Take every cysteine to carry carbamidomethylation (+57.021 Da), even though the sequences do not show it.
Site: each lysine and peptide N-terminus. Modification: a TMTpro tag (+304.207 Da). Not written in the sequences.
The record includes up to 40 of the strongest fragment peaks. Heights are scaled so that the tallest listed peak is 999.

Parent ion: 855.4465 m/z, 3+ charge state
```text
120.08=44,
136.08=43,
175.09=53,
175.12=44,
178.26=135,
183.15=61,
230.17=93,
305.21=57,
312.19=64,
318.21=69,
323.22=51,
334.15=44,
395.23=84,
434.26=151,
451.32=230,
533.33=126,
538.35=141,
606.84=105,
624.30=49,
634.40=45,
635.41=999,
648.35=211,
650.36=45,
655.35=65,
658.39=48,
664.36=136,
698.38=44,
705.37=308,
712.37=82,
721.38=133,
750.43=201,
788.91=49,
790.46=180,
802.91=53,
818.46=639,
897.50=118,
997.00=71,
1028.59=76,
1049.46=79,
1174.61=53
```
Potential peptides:
1. EVNGLPIM[Oxidation]ESNYFDPSK | 0.99
Theoretical neutral mass: 2563.3125 Da
Mass error: +2.0 ppm
Matched intensity: 42%
Backbone bonds with an ion: 8 of 16
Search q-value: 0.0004
Taxon: Mus musculus
Observed mass: 2563.318 Da
Identified fragments: 120.08 F immonium; 136.08 Y immonium; 305.21 cleaved tag; 318.21 y3(2+); 434.26 b1; 451.32 y1; 533.33 b2; 538.35 y2; 635.41 y3; 750.43 y4; 897.50 y5; 1174.61 y7

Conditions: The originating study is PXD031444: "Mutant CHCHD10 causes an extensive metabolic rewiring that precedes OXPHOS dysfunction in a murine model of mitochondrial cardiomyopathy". Sampled organism(s): Mus musculus. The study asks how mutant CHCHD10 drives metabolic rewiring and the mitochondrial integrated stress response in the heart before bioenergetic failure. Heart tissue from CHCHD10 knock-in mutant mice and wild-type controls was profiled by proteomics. Experimental condition: material: heart. The proteins were cleaved with trypsin. Data were collected with HCD fragmentation on Orbitrap Fusion Lumos.